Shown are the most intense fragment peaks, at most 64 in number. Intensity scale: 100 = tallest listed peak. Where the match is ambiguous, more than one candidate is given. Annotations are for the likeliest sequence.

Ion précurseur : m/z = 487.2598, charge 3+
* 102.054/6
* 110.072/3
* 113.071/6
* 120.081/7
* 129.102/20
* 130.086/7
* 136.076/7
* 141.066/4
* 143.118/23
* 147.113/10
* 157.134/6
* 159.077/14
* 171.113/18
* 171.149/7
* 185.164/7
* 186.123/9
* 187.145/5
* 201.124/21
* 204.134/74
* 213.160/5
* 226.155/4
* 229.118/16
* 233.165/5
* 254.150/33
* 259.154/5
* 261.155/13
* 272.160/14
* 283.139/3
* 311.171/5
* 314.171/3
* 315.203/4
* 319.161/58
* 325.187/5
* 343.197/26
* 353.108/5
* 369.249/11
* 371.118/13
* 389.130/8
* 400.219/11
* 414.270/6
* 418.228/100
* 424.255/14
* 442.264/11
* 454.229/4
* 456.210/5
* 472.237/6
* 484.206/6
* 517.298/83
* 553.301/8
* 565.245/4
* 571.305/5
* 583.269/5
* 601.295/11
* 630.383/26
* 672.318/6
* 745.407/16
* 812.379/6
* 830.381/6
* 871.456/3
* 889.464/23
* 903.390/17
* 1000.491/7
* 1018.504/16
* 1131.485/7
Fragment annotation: 147.11 = y_1 +K | 204.13 = y_2 +G | 319.16 = y_3 +N(+0.98) | 418.23 = y_4 +V | 517.30 = y_5 +V | 259.15 = y_5^2+ | 630.38 = y_6 +L | 745.41 = y_7 +D | 889.46 = y_9 +GS | 1018.50 = y_10 +E | 159.08 = b_2 +GT | 272.16 = b_3 +I | 343.20 = b_4 +A | 442.26 = b_5 +V | 571.31 = b_6 +E | 830.38 = b_9 +GSD | 129.10 = y_1-18 | 130.09 = y_1-17 | 186.12 = y_2-18 | 400.22 = y_4-18 | 871.46 = y_9-18 | 1000.49 = y_10-18 | 141.07 = b_2-18 | 254.15 = b_3-18 | 325.19 = b_4-18 | 424.26 = b_5-18 | 553.30 = b_6-18 | 812.38 = b_9-18 | 315.20 = a_4 | 414.27 = a_5 | 143.12 = AV-28 internal | 171.11 = AV internal | 185.16 = LV-28 internal | 201.12 = VE-28 internal | 213.16 = LV internal | 229.12 = VE internal | 314.17 = VVN(+0.98) internal | 389.13 = EGSD internal | 102.05 = imm E
First choice: GTIAVEGSDLVVN(+0.98)GK
Reliability: very strong
PTMs: deamidation on N13
Chemical formula: C62H106N16O24
Precursor mass error: +0.7 ppm
Intensity explained: 81%
From protein: Glyceraldehyde-3-phosphate dehydrogenase (GPD, Q8WZN0)
Taxon: Sordaria macrospora

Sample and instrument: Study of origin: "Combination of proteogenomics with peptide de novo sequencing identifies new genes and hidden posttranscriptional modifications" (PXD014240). In terms of species, the sample is from Sordaria macrospora. Proteogenomics study refining the genome annotation of the model fungus Sordaria macrospora by combining database searches, six-frame translation and de novo peptide sequencing. Wild-type mycelium was grown in different media (BMM, CM, SWG) and for different times (2 to 7 days) to cover developmental and physiological states, including detection of A-to-I RNA editing events. The sample: strain: R19027 (wild type); genotype: wild type; genome: PRJNA391581; material: mycelium; time: 7 days; medium: BMM liquid medium; method: trypsin digestion, pH 8. The protease here was trypsin.